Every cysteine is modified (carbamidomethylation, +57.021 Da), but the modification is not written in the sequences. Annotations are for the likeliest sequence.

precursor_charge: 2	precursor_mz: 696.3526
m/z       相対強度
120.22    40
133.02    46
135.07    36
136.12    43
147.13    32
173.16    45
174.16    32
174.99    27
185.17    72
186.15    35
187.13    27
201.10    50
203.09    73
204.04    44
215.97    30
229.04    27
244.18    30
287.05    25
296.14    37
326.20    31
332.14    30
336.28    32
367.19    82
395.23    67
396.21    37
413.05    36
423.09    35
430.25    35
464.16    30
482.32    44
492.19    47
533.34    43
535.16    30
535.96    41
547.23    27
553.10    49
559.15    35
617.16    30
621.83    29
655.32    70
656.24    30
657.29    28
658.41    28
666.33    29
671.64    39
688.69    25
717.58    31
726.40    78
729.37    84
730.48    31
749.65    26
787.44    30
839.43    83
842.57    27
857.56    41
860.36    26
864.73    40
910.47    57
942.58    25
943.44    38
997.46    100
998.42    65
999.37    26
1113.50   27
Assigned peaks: {"Imm-Y": 136.12, "y1": 147.13, "b3": 296.14, "y3": 332.14, "b4": 395.23, "b5-18": 464.16, "b5": 482.32, "y4": 492.19, "y5": 655.32, "y5+i": 656.24, "b7": 666.33, "y6": 726.40, "y7": 839.43, "y8": 910.47, "y9": 997.46, "y9+i": 998.42}
Candidate: (-17.03)-QLAVSALAYCQGK
Probability correct: 0.99
Modified residues: cyclisation to pyroglutamate on the N-terminus | Elemental formula: C61H98N16O19S | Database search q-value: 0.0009 | Observed mass: 1390.691 Da | Residues the ladder does not order: Q1-A3, Q11-G12

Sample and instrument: Enzyme: trypsin. Setup: Orbitrap Fusion, HCD. Expect fragment mass errors of up to 0.5 m/z.